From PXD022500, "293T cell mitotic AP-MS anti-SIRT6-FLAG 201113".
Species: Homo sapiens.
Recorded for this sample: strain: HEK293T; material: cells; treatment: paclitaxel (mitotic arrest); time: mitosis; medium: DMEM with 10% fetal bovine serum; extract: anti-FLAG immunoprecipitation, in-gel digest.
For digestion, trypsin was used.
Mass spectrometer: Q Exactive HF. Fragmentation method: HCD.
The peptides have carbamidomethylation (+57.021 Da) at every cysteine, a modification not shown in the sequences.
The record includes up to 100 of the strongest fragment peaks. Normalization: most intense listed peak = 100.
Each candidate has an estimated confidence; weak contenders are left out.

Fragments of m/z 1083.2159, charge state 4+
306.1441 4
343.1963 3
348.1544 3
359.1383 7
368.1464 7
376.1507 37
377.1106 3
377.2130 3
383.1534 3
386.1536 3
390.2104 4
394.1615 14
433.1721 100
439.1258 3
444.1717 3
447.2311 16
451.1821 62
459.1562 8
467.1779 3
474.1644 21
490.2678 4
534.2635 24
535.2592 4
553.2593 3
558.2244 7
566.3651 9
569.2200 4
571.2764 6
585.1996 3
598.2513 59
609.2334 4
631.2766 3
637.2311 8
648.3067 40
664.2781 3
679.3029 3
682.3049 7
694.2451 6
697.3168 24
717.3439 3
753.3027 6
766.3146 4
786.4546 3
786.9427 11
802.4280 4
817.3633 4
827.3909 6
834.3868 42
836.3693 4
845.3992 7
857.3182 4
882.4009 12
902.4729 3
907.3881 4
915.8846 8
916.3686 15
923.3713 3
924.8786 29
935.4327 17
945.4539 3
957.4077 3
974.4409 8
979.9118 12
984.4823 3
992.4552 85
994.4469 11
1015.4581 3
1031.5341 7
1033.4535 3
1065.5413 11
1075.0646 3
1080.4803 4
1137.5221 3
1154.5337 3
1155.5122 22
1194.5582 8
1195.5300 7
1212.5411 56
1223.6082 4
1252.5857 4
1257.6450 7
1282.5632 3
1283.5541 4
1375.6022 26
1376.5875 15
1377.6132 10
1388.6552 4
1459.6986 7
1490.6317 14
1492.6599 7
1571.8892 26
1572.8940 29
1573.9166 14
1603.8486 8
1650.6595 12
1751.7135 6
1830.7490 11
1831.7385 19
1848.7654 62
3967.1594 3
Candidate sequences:
1. [Acetyl]-SYTGFVQGSETTLQSTYSDTSAQPTCDYGYGTWNSGTNR: 99%
Modifications: acetylation on the N-terminus
Chemical formula: C184H265N49O71S
Monoisotopic mass: 4328.8353 Da
Precursor error: -0.2 ppm
Intensity explained: 71%
Bonds covered: 19 of 38
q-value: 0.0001
Taxon: Homo sapiens
Observed mass: 4328.834 Da
Order taken from the database: S1-T3, Q7-G8, S9-Q23, T37-R39
Assignments: TGF internal 306.1441 | TLQ internal 343.1963 | PTC internal 359.1383 | b3-H2O 376.1507 | TCD internal 377.1106 | y3 390.2104 | b3 394.1615 | b4-H2O 433.1721 | CDY internal 439.1258 | y4 447.2311 | b4 451.1821 | TYSD internal 467.1779 | PTCD internal 474.1644 | y5 534.2635 | b5 598.2513 | y6-NH3 631.2766 | PTCDY internal 637.2311 | y6 648.3067 | b6-H2O 679.3029 | b6 697.3168 | y7-NH3 817.3633 | y7 834.3868 | b8 882.4009 | y16-H2O²⁺ 915.8846 | y16-NH3²⁺ 916.3686 | y16²⁺ 924.8786 | y8 935.4327 | y9-H2O 974.4409 | y17-H2O²⁺ 979.9118 | y9 992.4552 | y10 1155.5122 | y11 1212.5411 | b12-H2O 1282.5632 | b12-NH3 1283.5541 | y12 1375.6022 | y13 1490.6317 | y14 1650.6595 | y15 1751.7135 | y16-H2O 1830.7490 | y16-NH3 1831.7385 | y16 1848.7654